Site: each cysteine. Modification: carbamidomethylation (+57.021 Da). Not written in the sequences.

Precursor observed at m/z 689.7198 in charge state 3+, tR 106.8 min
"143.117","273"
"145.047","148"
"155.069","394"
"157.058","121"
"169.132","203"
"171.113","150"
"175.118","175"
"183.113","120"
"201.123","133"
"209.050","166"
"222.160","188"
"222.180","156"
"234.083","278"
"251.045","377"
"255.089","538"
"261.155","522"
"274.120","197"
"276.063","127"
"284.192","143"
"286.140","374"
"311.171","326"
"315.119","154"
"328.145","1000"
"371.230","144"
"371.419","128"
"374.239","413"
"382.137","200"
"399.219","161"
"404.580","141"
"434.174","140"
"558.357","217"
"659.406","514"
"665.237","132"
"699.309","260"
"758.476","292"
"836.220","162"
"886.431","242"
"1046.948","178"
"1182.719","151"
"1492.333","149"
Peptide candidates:
1. GLDILCDVPVNLVTAILGGK (0.90)
Modifications: only the fixed ones | Molecular formula: C92H159N23O28S | Precursor error: -3.4 ppm | Share of listed intensity explained: 37% | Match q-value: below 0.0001 | From protein: Chaperone protein DnaJ (dnaJ, A0A0K2GD60) | Residues: 267-286 | Order not shown by the fragments: G1-L2, L5-V8, P9-L12, A15-I16, G18-K20
Peak identities: 261.155 (y3), 374.239 (y4), 558.357 (y6), 659.406 (y7), 758.476 (y8), 171.113 (b2), 286.140 (b3), 399.219 (b4), 886.431 (b8), 371.230 (y8-NH3²⁺), 143.117 (a2), 311.171 (int PVN)

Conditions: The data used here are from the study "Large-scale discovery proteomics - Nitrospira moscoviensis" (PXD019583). The analysed material came from Nitrospira moscoviensis. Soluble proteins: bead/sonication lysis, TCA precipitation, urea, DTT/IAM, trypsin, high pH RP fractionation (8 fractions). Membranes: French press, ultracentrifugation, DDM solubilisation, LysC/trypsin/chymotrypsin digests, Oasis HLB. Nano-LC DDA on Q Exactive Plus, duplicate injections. Experimental condition: run type: fraction series; strain: M-1; genome: NZ_CP011801.1; material: cells; medium: NOB mineral salts medium with nitrite; setting: membrane bioreactor, steady state; extract: soluble protein fraction, high pH reversed-phase fractionated; fraction: high pH fraction 8. Peptides were produced with trypsin as the protease.